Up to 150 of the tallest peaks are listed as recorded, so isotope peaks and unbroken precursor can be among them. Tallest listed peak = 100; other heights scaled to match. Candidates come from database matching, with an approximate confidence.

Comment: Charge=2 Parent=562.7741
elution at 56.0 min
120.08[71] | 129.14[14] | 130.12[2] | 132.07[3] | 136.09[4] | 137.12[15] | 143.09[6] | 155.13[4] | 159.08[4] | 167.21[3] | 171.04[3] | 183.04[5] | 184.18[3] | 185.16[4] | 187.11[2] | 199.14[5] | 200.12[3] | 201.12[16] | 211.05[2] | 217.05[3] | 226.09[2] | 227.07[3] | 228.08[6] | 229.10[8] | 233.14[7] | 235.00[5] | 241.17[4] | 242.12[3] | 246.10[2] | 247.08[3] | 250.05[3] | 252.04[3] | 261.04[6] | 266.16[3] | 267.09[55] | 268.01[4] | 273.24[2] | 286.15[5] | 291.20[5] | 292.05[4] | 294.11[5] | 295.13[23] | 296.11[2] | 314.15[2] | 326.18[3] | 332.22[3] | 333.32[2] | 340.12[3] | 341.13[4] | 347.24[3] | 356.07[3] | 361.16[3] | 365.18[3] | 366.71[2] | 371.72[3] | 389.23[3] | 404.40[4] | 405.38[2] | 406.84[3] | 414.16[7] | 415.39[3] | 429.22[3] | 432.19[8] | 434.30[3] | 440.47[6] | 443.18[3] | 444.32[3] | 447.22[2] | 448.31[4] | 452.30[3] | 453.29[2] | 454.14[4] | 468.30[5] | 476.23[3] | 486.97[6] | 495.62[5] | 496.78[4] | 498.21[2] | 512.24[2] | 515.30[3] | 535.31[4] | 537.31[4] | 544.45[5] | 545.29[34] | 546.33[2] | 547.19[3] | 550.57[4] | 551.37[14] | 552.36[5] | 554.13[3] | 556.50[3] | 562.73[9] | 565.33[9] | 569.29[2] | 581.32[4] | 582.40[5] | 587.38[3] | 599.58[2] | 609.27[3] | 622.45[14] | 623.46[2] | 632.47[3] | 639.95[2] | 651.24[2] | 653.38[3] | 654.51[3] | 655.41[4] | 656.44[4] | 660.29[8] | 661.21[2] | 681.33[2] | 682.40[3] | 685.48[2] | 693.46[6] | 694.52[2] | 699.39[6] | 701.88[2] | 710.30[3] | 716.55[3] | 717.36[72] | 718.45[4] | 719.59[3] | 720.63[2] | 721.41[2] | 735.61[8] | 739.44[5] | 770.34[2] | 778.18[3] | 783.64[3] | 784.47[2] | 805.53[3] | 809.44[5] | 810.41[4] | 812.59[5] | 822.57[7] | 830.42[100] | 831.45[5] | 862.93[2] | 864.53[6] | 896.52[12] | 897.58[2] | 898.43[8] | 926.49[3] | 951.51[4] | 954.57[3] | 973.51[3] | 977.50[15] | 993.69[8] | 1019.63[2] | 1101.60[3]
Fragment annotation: [(185.16, "y1"), (267.09, "a2"), (295.13, "b2"), (432.19, "y3"), (447.22, "b4-H2O"), (545.29, "y4"), (546.33, "y4 isotope"), (660.29, "y5"), (661.21, "y5 isotope"), (693.46, "b6"), (694.52, "b6 isotope"), (717.36, "y6"), (718.45, "y6 isotope"), (830.42, "y7"), (831.45, "y7 isotope"), (977.50, "y8")]
Peptide candidates:
- FFLGDLC(+57.02)SR(+10.01) | 0.99
Modifications: carbamidomethylation on C7 and a heavy SILAC label on R9
Chemical formula: C44[13C]6H75N9[15N]4O14S
Calculated monoisotopic mass: 1123.5360 Da
Species: Homo sapiens
Precursor neutral mass: 1123.534 Da

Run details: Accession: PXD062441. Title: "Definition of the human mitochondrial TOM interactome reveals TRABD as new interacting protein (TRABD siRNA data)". Taxonomy: Homo sapiens. Sample conditions: strain: HEK293 Flp-In T-REx; material: whole cell lysate; medium: SILAC DMEM high glucose with 10% dialyzed FBS; time: 72 h after siRNA transfection; silac mix: TRABD siRNA versus non-targeting siRNA. For digestion, trypsin was used. Data were collected with HCD fragmentation on Orbitrap Ascend. Fragments were measured at unit resolution, so match them within 0.5 m/z.